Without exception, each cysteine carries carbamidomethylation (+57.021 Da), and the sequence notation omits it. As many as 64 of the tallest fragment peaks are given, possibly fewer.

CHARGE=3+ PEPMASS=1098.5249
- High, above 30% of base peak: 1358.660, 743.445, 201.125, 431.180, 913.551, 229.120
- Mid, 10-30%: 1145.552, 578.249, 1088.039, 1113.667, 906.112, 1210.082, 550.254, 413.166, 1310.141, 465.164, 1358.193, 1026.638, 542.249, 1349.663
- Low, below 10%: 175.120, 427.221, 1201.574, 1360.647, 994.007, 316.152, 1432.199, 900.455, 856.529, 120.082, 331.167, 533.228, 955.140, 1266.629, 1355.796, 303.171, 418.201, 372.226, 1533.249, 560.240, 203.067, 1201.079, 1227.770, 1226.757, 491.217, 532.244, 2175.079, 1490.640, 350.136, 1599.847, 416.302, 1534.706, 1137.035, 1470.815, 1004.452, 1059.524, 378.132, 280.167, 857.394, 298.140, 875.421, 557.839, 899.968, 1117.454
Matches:
1. DLSDFPSLEN(+0.98)GMGTNDEDELSLGLPTELKR - 99%
Explained intensity: 80%
Cleavages seen: 20 of 29
Source protein: Reticulophagy regulator 1 (RETREG1, Q9H6L5)
Observed mass: 3292.553 Da
Labelled peaks: 120.082 is Imm-F; 175.120 is y1; 201.125 is a2; 203.067 is internal-SD; 229.120 is b2; 298.140 is b3-H2O; 316.152 is b3; 350.136 is internal-SDF; 372.226 is y6++; 413.166 is b4-H2O; 416.302 is y3; 427.221 is internal-PSLE; 431.180 is b4; 542.249 is internal-PSLEN(+0.98); 550.254 is a5; 560.240 is b5-H2O; 578.249 is b5; 743.445 is y6; 856.529 is y7; 875.421 is b8; 913.551 is y8; 994.007 is y18++; 1026.638 is y9; 1059.524 is y19++; 1088.039 is y20++; 1113.667 is y10; 1137.035 is y21-NH3++; 1145.552 is y21++; 1201.079 is y22-H2O++; 1201.574 is y22-H2O++ isotope; 1210.082 is y22++; 1226.757 is y11; 1227.770 is y11 isotope; 1310.141 is y24++; 1349.663 is y25-H2O++; 1355.796 is y12; 1358.660 is y25++; 1432.199 is y26++; 1470.815 is y13; 2175.079 is y20

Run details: In terms of species, the sample is from Homo sapiens. Cleavage enzyme: trypsin. The technique used to fragment the peptides was HCD.